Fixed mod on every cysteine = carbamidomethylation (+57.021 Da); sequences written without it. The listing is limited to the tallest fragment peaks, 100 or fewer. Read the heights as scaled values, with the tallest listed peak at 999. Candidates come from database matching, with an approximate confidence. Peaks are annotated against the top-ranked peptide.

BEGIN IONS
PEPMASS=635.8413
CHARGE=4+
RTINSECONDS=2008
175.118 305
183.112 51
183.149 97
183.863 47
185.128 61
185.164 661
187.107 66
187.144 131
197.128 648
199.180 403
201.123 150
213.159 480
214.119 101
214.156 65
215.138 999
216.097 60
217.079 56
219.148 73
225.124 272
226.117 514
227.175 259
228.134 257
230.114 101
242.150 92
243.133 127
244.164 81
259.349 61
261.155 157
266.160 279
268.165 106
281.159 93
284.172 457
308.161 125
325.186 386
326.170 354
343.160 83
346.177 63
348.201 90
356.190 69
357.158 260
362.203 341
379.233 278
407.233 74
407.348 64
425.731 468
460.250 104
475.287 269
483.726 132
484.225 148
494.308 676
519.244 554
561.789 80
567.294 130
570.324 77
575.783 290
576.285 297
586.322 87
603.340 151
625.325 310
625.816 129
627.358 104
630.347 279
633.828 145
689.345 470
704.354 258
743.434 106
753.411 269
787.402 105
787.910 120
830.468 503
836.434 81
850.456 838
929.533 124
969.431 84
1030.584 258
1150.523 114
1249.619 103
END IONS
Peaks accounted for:
- a2, 187.14
- b2-H2O, 197.13
- b2, 215.14
- internal-PGA, 226.12
- y2-H2O, 266.16
- b3-H2O, 268.17
- y2, 284.17
- internal-VPGA, 325.19
- internal-PIH, 348.20
- internal-PGAM, 357.16
- y8²⁺, 425.73
- b9²⁺, 483.73
- b9²⁺ M+1, 484.23
- y4, 494.31
- b10²⁺, 519.24
- internal-PGAMPI, 567.29
- b11²⁺, 575.78
- b11²⁺ M+1, 576.29
- b12²⁺, 625.33
- b13²⁺, 689.35
- y14-H2O²⁺, 743.43
- y7, 753.41
- b15-H2O²⁺, 787.40
- b15-NH3²⁺, 787.91
- y8, 850.46
- b12, 1249.62
First choice: LTAYHEGGHALVQLTVPGAMPIHK, high
Formula: C115H182N32O31S; Theoretical neutral mass: 2539.3369 Da; Precursor mass error: -0.3 ppm; Explained intensity: 51%; Bond coverage: 10 of 23; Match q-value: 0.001; Observed mass: 2539.336 Da

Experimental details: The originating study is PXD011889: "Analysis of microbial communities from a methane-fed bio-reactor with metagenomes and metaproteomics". Urea lysis with sonication, reduction/alkylation, two-step trypsin digestion, high-pH reverse-phase fractionation pooled into four fractions; nanoLC (EASY-nLC 1000) C18 gradient, NSI, Q Exactive Plus data-dependent MS/MS (top 20). The sample: organism: bioreactor microbial community (Methylocystis, Pseudoxanthomonas, Meiothermus); treatment: methane with selenate as electron acceptor. The digest was prepared with trypsin. MS instrument: Q Exactive Plus | fragmentation: HCD.